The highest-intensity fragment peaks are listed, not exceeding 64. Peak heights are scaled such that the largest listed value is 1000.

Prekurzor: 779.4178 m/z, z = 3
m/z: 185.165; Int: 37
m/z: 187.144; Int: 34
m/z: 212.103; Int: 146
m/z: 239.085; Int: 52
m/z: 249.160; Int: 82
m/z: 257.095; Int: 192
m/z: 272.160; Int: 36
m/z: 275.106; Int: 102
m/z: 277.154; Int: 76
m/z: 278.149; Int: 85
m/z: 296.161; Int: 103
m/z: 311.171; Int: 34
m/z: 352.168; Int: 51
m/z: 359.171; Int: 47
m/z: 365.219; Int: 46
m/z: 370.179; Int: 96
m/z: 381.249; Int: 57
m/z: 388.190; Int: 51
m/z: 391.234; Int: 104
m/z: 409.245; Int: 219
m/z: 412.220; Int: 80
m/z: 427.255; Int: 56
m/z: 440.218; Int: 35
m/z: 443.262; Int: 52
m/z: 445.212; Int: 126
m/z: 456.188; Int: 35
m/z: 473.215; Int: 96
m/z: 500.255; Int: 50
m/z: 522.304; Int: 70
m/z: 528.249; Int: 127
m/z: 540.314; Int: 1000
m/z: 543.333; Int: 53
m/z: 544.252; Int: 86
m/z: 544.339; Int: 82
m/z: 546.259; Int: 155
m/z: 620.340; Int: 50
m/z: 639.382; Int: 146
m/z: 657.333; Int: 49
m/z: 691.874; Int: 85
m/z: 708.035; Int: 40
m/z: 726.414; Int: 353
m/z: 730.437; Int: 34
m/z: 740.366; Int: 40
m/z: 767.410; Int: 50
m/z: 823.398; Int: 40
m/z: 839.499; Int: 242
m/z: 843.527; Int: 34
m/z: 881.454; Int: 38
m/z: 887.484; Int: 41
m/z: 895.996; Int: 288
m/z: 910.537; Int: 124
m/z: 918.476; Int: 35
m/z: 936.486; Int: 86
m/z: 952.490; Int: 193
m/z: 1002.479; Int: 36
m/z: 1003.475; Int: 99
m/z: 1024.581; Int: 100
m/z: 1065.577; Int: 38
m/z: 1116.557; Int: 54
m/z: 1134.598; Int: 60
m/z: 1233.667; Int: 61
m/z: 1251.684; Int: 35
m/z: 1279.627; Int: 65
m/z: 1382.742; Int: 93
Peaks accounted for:
540.314 → y6+
726.414 → y8+
895.996 → y18++
839.499 → y9+
409.245 → internal PPTL
257.095 → b2-H2O+
546.259 → b5+
212.103 → internal PN
639.382 → y7+
528.249 → b5-H2O+
445.212 → b4+
910.537 → y10+
296.161 → internal TPP
275.106 → b2+
1024.581 → y11+
370.179 → b3-H2O+
473.215 → internal PNFN
1382.742 → y14+
936.486 → b9-H2O+
544.252 → internal PNFNA
278.149 → internal TPP-H2O
691.874 → y14++
443.262 → y5+
388.190 → b3+
620.340 → internal PPTLPN
657.333 → internal PNFNAL
359.171 → internal PNF
365.219 → internal VPPA
887.484 → y18-NH3++
740.366 → b7+
823.398 → b8-H2O+
272.160 → internal TLG
Proposed peptide: (ac)-MTLGTPPTLPNFNALSVPPAGAK, secure
Theoretical neutral mass: 2335.2246 Da; Error: +3.0 ppm; Explained intensity: 71%; Protein: SCY1-like protein 2 (SCYL2, Q6P3W7); Position in protein: 806-828

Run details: Biological source: Homo sapiens. Experimental condition: strain: A549; material: cells; treatment: TNF-alpha; extract: FLAG-TNF receptor complex pull-down, in-gel digestion; method: SILAC labelling; fraction: 4. The digesting enzyme was trypsin. The fragmentation method was HCD.